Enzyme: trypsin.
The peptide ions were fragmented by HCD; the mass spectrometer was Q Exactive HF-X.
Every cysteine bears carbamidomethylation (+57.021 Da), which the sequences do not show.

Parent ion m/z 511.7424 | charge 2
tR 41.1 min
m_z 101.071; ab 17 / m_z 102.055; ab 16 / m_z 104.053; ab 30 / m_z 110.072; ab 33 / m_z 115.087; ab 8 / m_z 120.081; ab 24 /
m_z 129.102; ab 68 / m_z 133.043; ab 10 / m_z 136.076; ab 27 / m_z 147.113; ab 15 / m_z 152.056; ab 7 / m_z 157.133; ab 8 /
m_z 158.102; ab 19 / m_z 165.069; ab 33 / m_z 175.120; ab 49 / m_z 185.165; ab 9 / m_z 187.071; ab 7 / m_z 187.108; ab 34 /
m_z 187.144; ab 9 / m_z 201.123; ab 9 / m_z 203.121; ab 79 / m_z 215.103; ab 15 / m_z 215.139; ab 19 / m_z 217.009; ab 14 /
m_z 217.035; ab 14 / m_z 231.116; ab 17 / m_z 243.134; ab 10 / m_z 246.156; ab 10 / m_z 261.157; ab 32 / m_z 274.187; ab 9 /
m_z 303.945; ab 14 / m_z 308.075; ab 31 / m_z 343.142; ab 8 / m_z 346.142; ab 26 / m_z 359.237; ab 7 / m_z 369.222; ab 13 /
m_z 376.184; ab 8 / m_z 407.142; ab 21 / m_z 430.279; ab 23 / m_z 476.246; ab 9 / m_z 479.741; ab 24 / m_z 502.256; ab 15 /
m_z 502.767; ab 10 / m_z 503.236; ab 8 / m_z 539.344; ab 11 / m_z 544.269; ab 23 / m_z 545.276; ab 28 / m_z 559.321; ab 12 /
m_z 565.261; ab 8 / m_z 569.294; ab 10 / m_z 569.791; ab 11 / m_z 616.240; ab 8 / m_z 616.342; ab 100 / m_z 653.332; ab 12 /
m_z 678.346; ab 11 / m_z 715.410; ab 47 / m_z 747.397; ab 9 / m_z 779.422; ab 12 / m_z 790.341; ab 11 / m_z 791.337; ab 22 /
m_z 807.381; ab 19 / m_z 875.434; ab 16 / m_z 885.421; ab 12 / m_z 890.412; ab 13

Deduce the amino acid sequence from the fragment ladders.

The neutral mass is 1021.470 Da for the 2+ precursor at m/z 511.7424.

In the y series, reading runs from the C-terminus and begins at water plus a proton (19.018):
y1 175.120: +156.102 = R
y2 246.156: +71.036 = A
y3 359.237: +113.081 = L/I
y4 430.279: +71.042 = A
y5 559.321: +129.042 = E
y6 616.342: +57.021 = G
y7 715.410: +99.068 = V
y8 875.434: +160.024 = C(+57.02)
Delta mass, final y ion to intact peptide (MH+): 147.04 = M(+15.99)

b ladder, starting at 1.007 for a proton, read from the N-terminus:
b2 308.075: +307.068 = a mass that would fit C(+57.02) + M(+15.99)
b3 407.142: +99.067 = V

M[Oxidation]CVGEALAR matches; calculated mass 1021.468 Da. Note that the steps do not separate L from I.

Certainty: very strong, 99%
Marked peaks: 616.342 (y6); 175.120 (y1); 715.410 (y7); 308.075 (b2); 104.053 (immonium M); 479.741 (precursor-64^2); 430.279 (y4); 407.142 (b3); 875.434 (y8); 102.055 (immonium E); 559.321 (y5); 133.043 (immonium C(cam)); 246.156 (y2); 343.142 (b3-64); 359.237 (y3)